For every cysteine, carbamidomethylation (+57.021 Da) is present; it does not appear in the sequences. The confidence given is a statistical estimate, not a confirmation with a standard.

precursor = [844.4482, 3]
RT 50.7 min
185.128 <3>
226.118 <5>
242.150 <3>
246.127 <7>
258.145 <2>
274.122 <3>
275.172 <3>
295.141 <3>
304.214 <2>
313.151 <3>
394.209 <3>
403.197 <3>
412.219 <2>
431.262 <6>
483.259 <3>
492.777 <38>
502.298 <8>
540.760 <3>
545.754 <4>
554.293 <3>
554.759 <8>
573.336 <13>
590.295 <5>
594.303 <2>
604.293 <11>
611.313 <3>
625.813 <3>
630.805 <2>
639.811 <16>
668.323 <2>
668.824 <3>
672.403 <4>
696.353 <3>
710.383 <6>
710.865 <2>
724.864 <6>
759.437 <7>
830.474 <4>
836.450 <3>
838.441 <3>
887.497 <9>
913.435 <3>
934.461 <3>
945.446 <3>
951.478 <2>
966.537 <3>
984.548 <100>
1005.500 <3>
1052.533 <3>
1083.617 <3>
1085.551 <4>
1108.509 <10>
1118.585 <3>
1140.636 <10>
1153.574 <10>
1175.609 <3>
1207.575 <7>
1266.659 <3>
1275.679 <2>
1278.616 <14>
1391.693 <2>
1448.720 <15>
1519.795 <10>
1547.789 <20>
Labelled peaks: y2 = 275.172, y4 = 431.262, y5 = 502.298, y6 = 573.336, y7 = 672.403, y8 = 759.437, y9 = 830.474, y10 = 887.497, y11 = 984.548, y11²⁺ = 492.777, y12 = 1083.617, y13 = 1140.636, b2 = 274.122, b8 = 945.446, b9 = 1108.509, b9²⁺ = 554.759, b10 = 1207.575, b10²⁺ = 604.293, b11 = 1278.616, b11²⁺ = 639.811, b12 = 1391.693, b12²⁺ = 696.353, b13 = 1448.720, b13²⁺ = 724.864, b14 = 1547.789, y2-NH3 = 258.145, y11-H2O = 966.537, b9-H2O²⁺ = 545.754, b11-H2O²⁺ = 630.805, a2 = 246.127, a14 = 1519.795, parent-H2O³⁺ = 838.441, internal-AL = 185.128, internal-PGA = 226.118, internal-ALG = 242.150, internal-PGAS = 313.151, internal-PGASV = 412.219, internal-PGASVA = 483.259
Sequence: CLN[+0.9840]GLRETYVALGVPGASVAAGVQK
Estimated probability: 90%
PTMs: deamidation on N3 | Mass error: +0.6 ppm | Share of listed intensity explained: 82% | Backbone bonds with an ion: 16 of 24 | Protein: C-phycocyanin beta subunit (cpcB, Q54714) | Location: 109-133 | Protein's organism: Synechocystis sp. | Precursor neutral mass: 2530.323 Da | Order taken from the database: C1-L2, N3-T8, G22-V23, Q24-K25

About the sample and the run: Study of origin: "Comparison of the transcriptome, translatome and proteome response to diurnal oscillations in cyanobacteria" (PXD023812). The sample analysed here came from Synechocystis sp. PCC 6803 substr. GT-I. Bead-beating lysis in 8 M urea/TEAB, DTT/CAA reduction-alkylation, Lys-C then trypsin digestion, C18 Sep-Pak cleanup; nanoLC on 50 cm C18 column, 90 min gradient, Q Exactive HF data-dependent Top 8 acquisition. Conditions of this sample: strain: PCC 6803 substrain GT-I; material: cells; medium: BG-11; setting: turbidostat photobioreactor, artificial day-night light regime, 7% CO2. Digestion: trypsin. MS instrument: Q Exactive HF | fragmentation: HCD.